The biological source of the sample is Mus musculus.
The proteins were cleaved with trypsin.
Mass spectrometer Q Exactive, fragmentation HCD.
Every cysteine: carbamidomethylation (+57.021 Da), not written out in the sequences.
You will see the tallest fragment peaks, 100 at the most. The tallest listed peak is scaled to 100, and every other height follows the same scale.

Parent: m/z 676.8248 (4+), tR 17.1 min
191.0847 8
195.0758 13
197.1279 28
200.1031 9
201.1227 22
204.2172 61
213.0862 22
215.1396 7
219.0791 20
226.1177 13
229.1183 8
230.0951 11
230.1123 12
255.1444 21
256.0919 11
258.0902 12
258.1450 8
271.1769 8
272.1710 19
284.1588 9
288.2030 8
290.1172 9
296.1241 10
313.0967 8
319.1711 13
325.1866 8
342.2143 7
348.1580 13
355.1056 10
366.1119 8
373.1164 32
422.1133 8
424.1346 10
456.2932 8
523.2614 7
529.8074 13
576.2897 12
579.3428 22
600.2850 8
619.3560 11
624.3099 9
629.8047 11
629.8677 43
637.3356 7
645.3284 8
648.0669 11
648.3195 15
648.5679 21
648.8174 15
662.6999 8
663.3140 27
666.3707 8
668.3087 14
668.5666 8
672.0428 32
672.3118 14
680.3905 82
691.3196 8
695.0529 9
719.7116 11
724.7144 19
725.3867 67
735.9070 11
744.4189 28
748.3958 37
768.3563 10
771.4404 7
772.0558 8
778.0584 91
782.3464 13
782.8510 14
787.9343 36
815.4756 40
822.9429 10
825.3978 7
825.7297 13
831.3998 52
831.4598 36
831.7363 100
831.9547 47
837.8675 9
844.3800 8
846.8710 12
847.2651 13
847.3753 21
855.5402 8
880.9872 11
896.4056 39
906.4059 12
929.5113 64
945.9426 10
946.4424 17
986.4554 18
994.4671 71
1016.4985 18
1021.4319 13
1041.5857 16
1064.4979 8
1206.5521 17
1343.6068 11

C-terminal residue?
R, arginine.

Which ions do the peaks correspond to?
- 994.4671: y17++
- 896.4056: y15++
- 663.3140: y17+++
- 201.1227: b2+
- 847.3753: y14++ M+1
- 1206.5521: y10+
- 946.4424: y16++ M+1
- 782.8510: y13++ M+1
- 672.3118: y11++
- 782.3464: y13++
- 348.1580: b3+
- 1021.4319: y8+
- 846.8710: y14++
- 576.2897: y4+
- 906.4059: y7+
- 1343.6068: y11+
- 945.9426: y16++
- 284.1588: b3-CH4SO+
- 837.8675: y14-H2O++
- 271.1769: y2-NH3+
- 600.2850: b7-H2O+
- 691.3196: y5+
- 288.2030: y2+

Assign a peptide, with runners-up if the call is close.
SIM[+15.9949]AAAGVPVVEGYHGKDQSDQCLR, 99%

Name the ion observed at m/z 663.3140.
m/z: 663.3140 | Ion: y17+++ | Description: the last 17 residues (PVVEGYHGKDQSDQCLR), charge 3+

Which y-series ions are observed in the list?
y2, y4, y5, y7, y8, y10, y11, y13, y14, y15, y16 and y17.

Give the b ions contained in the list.
b2 and b3.

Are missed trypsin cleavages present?
Yes: after K17 (1 in all).